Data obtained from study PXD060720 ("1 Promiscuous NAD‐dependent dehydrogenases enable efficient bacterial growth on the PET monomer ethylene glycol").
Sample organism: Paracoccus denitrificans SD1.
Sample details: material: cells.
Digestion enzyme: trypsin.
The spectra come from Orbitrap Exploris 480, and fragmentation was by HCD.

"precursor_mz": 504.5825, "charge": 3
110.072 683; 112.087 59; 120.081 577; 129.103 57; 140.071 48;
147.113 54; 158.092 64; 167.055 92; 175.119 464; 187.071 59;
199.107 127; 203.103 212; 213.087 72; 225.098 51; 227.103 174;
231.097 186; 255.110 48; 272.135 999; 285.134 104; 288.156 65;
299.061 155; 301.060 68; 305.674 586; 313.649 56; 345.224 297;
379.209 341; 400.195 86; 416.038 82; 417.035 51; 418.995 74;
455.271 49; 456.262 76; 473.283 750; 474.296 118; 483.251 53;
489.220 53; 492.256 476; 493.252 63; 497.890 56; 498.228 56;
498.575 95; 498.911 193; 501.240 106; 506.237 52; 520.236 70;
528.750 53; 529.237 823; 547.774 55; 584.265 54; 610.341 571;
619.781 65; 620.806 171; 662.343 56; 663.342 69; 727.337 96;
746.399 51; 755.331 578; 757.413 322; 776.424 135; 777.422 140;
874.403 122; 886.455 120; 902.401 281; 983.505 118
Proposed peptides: {"RN[+0.9840]AGEPEFHQAVR": "90%"}
Theoretical neutral mass: 1510.7277 Da | Precursor mass error: -1.3 ppm | Neutral mass: 1510.726 Da | Order not shown by the fragments: R1-N2, A3-G4
Matched peaks:
  110.072 H immonium
  112.087 R-NH3 immonium
  120.081 F immonium
  158.092 y1-NH3
  175.119 y1
  187.071 int. N[+0.9840]A
  199.107 int. EP-CO
  227.103 int. EP
  255.110 b2-NH3
  272.135 b2
  285.134 int. FH
  305.674 y5++
  313.649 b6++
  345.224 y3
  379.209 y6++
  400.195 b4
  455.271 y4-H2O
  473.283 y4
  483.251 y8-H2O++
  492.256 y8++
  498.575 precursor-H2O+++
  498.911 precursor-NH3+++
  501.240 a5
  520.236 b9++
  529.237 b5
  547.774 y9-H2O++
  584.265 b10++
  610.341 y5
  619.781 b11++
  620.806 y11++
  727.337 a7
  755.331 b7
  757.413 y6
  874.403 a8
  886.455 y7
  902.401 b8
  983.505 y8